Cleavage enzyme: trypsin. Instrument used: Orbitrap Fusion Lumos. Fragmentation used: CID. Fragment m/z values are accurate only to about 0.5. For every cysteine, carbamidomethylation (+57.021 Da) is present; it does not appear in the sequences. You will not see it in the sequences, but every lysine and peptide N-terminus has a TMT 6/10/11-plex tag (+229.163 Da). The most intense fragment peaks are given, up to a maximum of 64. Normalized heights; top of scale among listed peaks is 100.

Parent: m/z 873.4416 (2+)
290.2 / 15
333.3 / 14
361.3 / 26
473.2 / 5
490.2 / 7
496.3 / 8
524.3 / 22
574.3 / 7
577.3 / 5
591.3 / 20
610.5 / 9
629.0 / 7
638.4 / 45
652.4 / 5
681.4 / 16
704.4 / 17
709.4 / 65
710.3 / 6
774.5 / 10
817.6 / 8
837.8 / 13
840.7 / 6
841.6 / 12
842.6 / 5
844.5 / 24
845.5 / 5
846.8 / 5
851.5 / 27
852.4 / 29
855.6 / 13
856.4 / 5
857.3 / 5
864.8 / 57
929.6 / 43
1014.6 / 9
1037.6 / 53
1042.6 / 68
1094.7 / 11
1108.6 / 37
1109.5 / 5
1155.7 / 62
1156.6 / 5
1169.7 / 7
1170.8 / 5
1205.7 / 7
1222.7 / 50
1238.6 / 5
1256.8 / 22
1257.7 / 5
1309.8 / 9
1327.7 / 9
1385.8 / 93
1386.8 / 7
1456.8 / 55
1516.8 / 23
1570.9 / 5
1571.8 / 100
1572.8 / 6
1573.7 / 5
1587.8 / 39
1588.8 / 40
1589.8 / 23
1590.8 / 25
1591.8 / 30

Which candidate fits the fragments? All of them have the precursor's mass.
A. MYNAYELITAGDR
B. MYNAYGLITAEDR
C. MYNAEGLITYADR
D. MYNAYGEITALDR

B, that is, MYNAYGLITAEDR. Compare the matched b and y ions: 11 for A, 20 for B, 12 for C and 13 for D.

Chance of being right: 99%
Interpreted peaks: 290.2 is y2, 490.2 is y4, 591.3 is y5, 704.4 is y6, 817.6 is y7, 1037.6 is y9, 1108.6 is y10, 1222.7 is y11, 1385.8 is y12, 361.3 is b1, 524.3 is b2, 638.4 is b3, 709.4 is b4, 929.6 is b6, 1042.6 is b7, 1155.7 is b8, 1256.8 is b9, 1327.7 is b10, 1456.8 is b11, 1571.8 is b12, 473.2 is y4-NH3, 574.3 is y5-NH3, 1205.7 is y11-NH3, 855.6 is b5-NH3, 1238.6 is b9-H2O, 1309.8 is b10-H2O, 333.3 is a1, 496.3 is a2, 610.5 is a3, 681.4 is a4, 844.5 is a5, 1014.6 is a7, 864.8 is parent-H2O 2+, 710.3 is b4 M+1, 856.4 is b5-NH3 M+1, 1109.5 is y10 M+1, 1156.6 is b8 M+1, 1257.7 is b9 M+1, 1386.8 is y12 M+1, 1572.8 is b12 M+1